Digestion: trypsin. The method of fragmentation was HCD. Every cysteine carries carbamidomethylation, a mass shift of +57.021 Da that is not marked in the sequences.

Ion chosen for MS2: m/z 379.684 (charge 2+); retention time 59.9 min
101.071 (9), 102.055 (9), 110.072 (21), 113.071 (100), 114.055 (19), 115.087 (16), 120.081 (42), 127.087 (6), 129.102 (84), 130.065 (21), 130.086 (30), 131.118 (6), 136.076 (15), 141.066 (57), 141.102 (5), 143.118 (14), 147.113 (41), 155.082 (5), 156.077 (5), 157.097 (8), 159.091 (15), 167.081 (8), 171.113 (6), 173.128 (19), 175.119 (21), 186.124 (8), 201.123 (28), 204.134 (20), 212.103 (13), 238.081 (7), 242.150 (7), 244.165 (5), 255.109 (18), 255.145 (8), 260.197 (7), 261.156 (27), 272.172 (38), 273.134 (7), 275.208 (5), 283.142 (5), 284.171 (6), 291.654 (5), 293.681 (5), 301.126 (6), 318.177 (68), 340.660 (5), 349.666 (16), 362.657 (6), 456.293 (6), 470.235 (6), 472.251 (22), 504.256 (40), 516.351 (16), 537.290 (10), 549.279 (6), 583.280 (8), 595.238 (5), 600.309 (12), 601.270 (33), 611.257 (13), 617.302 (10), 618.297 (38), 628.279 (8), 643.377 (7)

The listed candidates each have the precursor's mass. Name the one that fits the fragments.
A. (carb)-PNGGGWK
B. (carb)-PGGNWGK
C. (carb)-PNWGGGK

Choice C ((carb)-PNWGGGK). The number of matched b and y ions is 5 for A, 6 for B and 8 for C.

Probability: 99%
Labelled peaks: {"a1": 113.071, "y1-H2O": 129.102, "y1-NH3": 130.086, "b1": 141.066, "y1": 147.113, "immonium W": 159.091, "y2-H2O": 186.124, "y2": 204.134, "b2-NH3": 238.081, "b2": 255.109, "y3": 261.156, "y4": 318.177, "y5": 504.256, "y6-NH3": 601.270, "y6": 618.297}